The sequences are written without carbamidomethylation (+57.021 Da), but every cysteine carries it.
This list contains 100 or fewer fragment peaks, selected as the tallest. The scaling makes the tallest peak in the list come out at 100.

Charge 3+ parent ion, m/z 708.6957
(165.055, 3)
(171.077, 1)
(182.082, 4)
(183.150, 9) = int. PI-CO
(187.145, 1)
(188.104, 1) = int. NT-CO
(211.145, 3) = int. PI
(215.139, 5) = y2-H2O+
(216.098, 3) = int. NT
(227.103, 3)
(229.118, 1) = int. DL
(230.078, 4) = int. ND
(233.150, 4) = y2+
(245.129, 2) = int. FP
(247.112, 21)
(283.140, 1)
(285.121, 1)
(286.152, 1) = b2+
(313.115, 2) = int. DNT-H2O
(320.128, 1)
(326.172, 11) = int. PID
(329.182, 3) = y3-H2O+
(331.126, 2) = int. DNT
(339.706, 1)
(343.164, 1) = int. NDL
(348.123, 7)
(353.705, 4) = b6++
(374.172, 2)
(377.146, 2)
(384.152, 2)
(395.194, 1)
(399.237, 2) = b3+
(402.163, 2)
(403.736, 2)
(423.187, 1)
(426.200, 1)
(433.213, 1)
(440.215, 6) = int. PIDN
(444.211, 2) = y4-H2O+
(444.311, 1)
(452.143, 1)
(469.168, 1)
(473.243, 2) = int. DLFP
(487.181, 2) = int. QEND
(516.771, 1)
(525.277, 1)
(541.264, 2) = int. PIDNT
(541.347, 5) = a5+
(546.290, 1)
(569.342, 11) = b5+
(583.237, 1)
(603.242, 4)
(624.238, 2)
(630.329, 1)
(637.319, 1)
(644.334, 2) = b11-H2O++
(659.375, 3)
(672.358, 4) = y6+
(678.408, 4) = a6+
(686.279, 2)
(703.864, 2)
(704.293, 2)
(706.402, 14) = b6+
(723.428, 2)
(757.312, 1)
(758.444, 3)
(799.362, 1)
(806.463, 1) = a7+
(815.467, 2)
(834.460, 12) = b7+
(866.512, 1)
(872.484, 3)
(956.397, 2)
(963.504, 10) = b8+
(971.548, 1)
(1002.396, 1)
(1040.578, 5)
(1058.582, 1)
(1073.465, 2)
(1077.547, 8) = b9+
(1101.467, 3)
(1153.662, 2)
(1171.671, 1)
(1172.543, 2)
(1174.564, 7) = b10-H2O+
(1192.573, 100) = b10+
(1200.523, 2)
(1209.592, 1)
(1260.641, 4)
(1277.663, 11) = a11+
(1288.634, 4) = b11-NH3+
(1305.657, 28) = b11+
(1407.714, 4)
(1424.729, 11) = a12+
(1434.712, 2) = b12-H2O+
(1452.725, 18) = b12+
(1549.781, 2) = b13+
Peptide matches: {"RELGLHQENDLFPIDNTL": "very high"}
PTMs: none
Formula: C93H146N26O31
Monoisotopic mass: 2123.0647 Da
Precursor mass error: +0.3 ppm
Share of listed intensity explained: 72%
Bond coverage: 12 of 17
From protein: Enoyl-[acyl-carrier-protein] reductase, mitochondrial (W09H1.5, O45903)
Order not shown by the fragments: R1-E2, G4-L5, I14-N16, T17-L18

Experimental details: Derived from Caenorhabditis elegans. Sample details: strain: syp-4::ha(ie29); gfp::cosa-1(meIs8); genotype: HA-tagged SYP-4, GFP-tagged COSA-1; material: meiotic nuclei from germline; time: young adult (48 hours after L1); medium: peptone-enriched nematode growth medium with E. coli OP50; treatment: bait: anti-HA antibody (SYP-4::HA); extract: anti-HA immunoprecipitation, in-gel digestion. Proteins were digested with chymotrypsin.